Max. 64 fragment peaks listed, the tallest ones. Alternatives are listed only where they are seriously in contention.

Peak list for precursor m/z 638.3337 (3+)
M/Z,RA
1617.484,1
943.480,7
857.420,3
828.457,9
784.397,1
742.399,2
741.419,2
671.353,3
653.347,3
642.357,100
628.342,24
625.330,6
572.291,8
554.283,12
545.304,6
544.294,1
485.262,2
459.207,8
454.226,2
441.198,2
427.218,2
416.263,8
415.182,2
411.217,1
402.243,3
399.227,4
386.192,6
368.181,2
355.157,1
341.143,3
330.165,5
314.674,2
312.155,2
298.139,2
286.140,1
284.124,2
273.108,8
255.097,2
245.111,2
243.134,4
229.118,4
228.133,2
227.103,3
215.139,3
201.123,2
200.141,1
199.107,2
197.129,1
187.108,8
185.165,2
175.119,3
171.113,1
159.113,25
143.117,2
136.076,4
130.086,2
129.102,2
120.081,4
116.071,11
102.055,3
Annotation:
175.119,y1
402.243,y3
545.304,y4
642.357,y5
741.419,y6
828.457,y7
943.480,y8
187.108,b2
330.165,b3
459.207,b4
572.291,b5
671.353,b6
742.399,b7
857.420,b8
625.330,y5-NH3
312.155,b3-H2O
441.198,b4-H2O
554.283,b5-H2O
653.347,b6-H2O
159.113,a2
544.294,a5
143.117,internal-VA-CO
171.113,internal-VA
197.129,internal-VP
200.141,internal-NI-CO
201.123,internal-DL-CO
215.139,internal-VE(me)-CO
228.133,internal-NI
229.118,internal-DL
243.134,internal-VE(me)
245.111,internal-E(me)E-CO
255.097,internal-E(me)E-H2O
273.108,internal-E(me)E
286.140,internal-VAD
355.157,internal-PE(me)N
368.181,internal-E(me)EL-H2O
386.192,internal-E(me)EL
415.182,internal-ADLD
427.218,internal-SVPE(me)
454.226,internal-VPE(me)N
485.262,internal-VE(me)EL
102.055,immonium E
Matches:
#1 SVE(me)ELVADLDSVPE(me)NIR (high)
Formula: C82H137N21O31
Order taken from the database: S1-V2, N15-I16

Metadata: Source species: Bacillus subtilis subsp. subtilis str. 168. The sample: strain: 168. Protease: trypsin. These spectra were measured on Q Exactive.